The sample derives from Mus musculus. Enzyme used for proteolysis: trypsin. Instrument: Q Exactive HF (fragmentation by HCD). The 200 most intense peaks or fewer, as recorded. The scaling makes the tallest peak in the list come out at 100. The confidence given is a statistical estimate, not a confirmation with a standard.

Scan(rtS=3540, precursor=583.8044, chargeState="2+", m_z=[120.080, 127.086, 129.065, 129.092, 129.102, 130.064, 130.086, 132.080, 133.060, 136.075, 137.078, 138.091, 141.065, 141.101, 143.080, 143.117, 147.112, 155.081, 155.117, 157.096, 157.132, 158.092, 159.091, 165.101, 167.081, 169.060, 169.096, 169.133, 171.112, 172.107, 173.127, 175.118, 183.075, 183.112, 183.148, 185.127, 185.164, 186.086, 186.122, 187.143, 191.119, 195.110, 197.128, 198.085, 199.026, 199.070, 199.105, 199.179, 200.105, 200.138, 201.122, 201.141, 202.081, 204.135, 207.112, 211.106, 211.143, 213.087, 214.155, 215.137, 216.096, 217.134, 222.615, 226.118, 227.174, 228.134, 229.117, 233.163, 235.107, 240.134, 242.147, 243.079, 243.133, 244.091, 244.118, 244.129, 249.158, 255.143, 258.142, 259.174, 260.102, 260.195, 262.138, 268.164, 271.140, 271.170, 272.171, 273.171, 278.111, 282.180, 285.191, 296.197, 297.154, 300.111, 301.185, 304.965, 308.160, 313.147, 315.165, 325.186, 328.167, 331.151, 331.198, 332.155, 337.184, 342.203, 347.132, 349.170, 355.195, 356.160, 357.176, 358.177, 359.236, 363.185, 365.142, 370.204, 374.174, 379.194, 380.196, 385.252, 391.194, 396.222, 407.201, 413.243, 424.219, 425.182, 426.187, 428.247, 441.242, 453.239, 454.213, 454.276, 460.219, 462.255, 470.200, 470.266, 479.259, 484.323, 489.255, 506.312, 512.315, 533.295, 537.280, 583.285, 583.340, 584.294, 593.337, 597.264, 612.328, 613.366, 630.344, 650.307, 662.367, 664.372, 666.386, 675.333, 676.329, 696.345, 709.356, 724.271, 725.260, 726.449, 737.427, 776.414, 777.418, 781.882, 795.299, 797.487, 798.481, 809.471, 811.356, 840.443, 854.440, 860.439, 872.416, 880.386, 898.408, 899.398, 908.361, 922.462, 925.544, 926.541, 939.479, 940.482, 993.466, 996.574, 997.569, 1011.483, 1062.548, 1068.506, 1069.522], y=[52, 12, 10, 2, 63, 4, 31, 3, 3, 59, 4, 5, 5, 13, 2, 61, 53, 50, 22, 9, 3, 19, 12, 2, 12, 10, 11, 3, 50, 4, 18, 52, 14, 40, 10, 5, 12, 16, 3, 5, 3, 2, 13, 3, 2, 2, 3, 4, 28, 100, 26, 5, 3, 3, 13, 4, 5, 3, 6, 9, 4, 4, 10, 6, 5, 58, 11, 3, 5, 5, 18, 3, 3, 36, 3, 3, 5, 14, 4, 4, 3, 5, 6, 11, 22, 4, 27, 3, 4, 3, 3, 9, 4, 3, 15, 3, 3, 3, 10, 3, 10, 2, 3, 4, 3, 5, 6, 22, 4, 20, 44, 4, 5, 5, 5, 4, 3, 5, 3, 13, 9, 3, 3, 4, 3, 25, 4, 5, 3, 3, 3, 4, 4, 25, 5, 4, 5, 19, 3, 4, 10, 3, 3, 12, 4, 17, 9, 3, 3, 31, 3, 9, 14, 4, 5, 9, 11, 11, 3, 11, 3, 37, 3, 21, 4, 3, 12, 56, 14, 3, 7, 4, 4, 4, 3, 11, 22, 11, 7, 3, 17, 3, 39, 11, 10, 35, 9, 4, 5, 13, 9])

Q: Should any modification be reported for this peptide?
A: No modification to report.

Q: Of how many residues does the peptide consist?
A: Residue count: 10.

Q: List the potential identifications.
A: NLYNSILSDK, 0.99

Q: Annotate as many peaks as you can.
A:
mz,ion
129.102,y1-H2O+
130.086,y1-NH3+
136.075,imm(Y)
137.078,imm(Y) 13C
147.112,y1+
200.138,a2+
201.141,a2+ 13C
211.106,b2-NH3+
228.134,b2+
244.129,y2-H2O+
262.138,y2+
297.154,int. NSI-H2O
315.165,int. NSI
347.132,int. YNS-H2O
349.170,y3+
365.142,int. YNS
374.174,b3-NH3+
391.194,b3+
428.247,int. NSIL
462.255,y4+
662.367,y6+
776.414,y7+
777.418,y7+ 13C
939.479,y8+
940.482,y8+ 13C

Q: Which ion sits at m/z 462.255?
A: m/z 462.255 corresponds to y4+, i.e. the last 4 residues (LSDK), charge 1+.

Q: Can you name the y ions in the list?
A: y1, y2, y3, y4, y6, y7 and y8.

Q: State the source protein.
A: Nipped-B-like protein (Nipbl, Q6KCD5), residues 2208 to 2217.